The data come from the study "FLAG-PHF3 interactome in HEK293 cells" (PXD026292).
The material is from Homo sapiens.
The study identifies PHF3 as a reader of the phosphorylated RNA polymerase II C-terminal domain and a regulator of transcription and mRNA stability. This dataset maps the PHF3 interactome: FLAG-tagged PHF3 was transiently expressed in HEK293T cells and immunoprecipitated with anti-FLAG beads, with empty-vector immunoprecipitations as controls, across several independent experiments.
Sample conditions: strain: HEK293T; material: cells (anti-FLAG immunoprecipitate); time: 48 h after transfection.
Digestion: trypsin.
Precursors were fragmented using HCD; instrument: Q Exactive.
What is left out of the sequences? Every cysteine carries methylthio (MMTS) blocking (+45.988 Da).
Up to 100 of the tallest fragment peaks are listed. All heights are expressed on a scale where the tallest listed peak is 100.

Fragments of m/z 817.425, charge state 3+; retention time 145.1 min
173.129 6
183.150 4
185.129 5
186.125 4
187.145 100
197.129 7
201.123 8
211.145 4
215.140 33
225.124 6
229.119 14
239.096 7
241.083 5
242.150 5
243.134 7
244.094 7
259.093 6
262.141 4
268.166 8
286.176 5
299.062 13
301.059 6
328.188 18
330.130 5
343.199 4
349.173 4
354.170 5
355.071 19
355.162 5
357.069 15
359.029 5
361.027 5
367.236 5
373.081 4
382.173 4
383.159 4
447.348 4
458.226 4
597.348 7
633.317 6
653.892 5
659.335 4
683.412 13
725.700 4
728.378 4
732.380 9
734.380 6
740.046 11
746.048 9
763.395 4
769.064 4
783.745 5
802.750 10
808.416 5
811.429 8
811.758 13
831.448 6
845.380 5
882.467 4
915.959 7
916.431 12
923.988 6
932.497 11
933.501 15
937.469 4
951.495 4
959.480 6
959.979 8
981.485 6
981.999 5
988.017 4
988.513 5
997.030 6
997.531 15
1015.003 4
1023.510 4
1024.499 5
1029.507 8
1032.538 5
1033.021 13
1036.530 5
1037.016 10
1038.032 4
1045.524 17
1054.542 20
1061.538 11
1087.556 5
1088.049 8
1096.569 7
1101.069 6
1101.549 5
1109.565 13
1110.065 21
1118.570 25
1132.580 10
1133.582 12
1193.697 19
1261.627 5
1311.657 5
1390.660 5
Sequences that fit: no peptide assigned
Observed mass: 2449.253 Da